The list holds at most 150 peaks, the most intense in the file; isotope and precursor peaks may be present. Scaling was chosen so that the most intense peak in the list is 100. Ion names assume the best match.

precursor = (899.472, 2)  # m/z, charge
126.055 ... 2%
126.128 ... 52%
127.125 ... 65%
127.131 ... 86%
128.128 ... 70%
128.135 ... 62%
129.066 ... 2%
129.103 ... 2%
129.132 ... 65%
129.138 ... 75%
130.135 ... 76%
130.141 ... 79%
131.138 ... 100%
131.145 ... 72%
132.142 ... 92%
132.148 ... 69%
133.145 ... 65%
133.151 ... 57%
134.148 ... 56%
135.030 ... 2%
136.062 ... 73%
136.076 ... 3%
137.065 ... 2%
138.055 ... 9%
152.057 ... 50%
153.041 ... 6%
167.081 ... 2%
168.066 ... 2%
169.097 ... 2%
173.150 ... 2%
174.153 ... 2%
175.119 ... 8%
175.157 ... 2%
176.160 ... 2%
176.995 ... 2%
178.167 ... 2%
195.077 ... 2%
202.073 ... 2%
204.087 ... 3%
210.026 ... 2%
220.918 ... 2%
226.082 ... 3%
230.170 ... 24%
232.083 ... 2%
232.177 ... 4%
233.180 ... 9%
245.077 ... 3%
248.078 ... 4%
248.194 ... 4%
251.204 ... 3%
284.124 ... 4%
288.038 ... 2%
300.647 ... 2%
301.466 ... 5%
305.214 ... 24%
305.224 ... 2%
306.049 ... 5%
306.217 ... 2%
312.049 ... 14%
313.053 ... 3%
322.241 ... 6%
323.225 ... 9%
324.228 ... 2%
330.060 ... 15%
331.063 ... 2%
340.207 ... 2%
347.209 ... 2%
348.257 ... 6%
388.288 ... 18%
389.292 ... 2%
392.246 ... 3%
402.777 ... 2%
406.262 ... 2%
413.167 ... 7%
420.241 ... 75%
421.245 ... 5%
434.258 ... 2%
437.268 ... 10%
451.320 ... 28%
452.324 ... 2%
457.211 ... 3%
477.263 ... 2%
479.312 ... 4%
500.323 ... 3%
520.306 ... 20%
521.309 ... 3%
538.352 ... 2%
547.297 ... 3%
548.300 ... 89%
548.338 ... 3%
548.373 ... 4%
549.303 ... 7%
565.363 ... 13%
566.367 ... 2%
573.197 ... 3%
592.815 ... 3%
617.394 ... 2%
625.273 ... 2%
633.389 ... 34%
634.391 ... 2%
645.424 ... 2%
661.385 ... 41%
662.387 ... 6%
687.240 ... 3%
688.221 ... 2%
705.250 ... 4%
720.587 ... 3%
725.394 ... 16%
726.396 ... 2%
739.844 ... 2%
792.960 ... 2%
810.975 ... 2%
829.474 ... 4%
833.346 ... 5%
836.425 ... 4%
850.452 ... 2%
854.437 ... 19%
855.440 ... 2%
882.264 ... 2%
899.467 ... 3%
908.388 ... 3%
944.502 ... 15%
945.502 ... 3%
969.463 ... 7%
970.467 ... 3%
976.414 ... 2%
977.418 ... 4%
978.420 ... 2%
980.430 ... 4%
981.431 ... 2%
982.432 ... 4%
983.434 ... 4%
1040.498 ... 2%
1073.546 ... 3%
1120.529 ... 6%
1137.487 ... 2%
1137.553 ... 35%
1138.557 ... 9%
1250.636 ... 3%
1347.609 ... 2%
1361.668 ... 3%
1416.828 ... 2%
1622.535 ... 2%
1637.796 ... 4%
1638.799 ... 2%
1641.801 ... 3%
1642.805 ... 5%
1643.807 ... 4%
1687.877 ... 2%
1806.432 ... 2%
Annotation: 126.128: reporter ion, 127.125: reporter ion, 127.131: reporter ion, 128.128: reporter ion, 128.135: reporter ion, 129.132: reporter ion, 129.138: reporter ion, 130.135: reporter ion, 130.141: reporter ion, 131.138: reporter ion, 131.145: reporter ion, 132.142: reporter ion, 132.148: reporter ion, 133.145: reporter ion, 133.151: reporter ion, 134.148: reporter ion, 169.097: PA internal, 245.077: DE internal, 284.124: PAD internal, 305.214: intact tag, 306.217: intact tag 13C, 392.246: a1, 413.167: PADE internal, 420.241: b1, 421.245: b1 13C, 451.320: y1, 452.324: y1 13C, 520.306: a2, 521.309: a2 13C, 548.300: b2, 548.338: y2-NH3, 549.303: b2 13C, 565.363: y2, 566.367: y2 13C, 573.197: PADEC(cam) internal, 633.389: a3, 634.391: a3 13C, 661.385: b3, 662.387: b3 13C, 687.240: PADEC(cam)N internal, 725.394: y3, 726.396: y3 13C, 829.474: b5, 836.425: y4-H2O, 854.437: y4, 855.440: y4 13C, 899.467: precursor^2, 944.502: b6, 945.502: b6 13C, 969.463: y5, 970.467: y5 13C, 1040.498: y6, 1073.546: b7, 1120.529: y7-NH3, 1137.553: y7, 1138.557: y7 13C, 1250.636: y8, 1347.609: b9, 1361.668: y9-NH3
Rank 1: (tmtpro)-DQLPADEC(cam)NK(tmtpro) (near certain, 99%)
Modified residues: a TMTpro tag on the N-terminus, carbamidomethylation on C8 and a TMTpro tag on K10; Explained intensity: 79%; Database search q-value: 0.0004; Protein: Stress-70 protein, mitochondrial (Hspa9, P38647); Residues: 601-610; Taxon: Mus musculus; Precursor neutral mass: 1796.929 Da; Order not shown by the fragments: none

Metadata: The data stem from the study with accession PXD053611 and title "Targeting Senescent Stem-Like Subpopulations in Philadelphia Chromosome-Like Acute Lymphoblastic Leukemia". Sample origin: Mus musculus. The sample: run type: fraction series; material: leukemia cells from xenograft; health: CRLF2-rearranged Ph-like B-cell acute lymphoblastic leukemia; treatment: ruxolitinib in vivo; extract: TiO2 phosphopeptide enrichment; mixed channels: ruxolitinib 0, 3, 7, 28, 56 days in two xenograft models; fraction: 11. The proteins had been digested by trypsin. For these measurements the instrument was Q Exactive HF and fragmentation was done by HCD.